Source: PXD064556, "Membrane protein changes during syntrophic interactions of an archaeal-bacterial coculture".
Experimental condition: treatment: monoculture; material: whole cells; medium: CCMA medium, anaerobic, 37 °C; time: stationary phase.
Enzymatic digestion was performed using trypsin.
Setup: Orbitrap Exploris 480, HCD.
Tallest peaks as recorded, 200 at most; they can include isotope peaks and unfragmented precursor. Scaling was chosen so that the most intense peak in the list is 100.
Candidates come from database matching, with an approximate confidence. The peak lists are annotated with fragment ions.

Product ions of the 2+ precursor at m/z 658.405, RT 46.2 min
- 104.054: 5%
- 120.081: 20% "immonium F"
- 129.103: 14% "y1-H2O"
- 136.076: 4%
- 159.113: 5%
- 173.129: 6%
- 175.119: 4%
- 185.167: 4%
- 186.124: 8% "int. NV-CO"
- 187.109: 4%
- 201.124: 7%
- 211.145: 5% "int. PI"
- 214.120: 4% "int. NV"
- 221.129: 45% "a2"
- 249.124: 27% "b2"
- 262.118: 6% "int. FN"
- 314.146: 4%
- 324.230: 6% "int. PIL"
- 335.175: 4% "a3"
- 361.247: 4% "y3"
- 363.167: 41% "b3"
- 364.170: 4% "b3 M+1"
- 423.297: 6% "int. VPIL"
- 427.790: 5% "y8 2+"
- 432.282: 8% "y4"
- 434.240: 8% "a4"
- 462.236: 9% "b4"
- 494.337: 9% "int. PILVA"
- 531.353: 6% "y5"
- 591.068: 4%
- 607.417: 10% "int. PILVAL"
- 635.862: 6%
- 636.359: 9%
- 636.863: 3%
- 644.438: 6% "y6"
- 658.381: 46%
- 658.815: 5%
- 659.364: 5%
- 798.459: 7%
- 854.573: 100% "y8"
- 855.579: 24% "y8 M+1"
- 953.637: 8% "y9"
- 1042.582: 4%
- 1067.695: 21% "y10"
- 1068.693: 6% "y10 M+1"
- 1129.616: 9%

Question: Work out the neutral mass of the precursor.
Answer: 1314.795 Da, calculated as (m/z − 1.00728) × 2.

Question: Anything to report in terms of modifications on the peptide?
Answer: Nope.

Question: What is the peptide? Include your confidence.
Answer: {"TFNVPILVALTK": "99%"}

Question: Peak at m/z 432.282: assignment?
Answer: The ion y4 accounts for m/z 432.282: the last 4 residues (ALTK), charge 1+.

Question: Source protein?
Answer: ATP/GTP-binding site motif A (P-loop):Small GTP-binding protein domain (MMP0901, Q6LYT6, Methanococcus maripaludis), residues 280 to 291.

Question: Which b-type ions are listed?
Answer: b2, b3 and b4.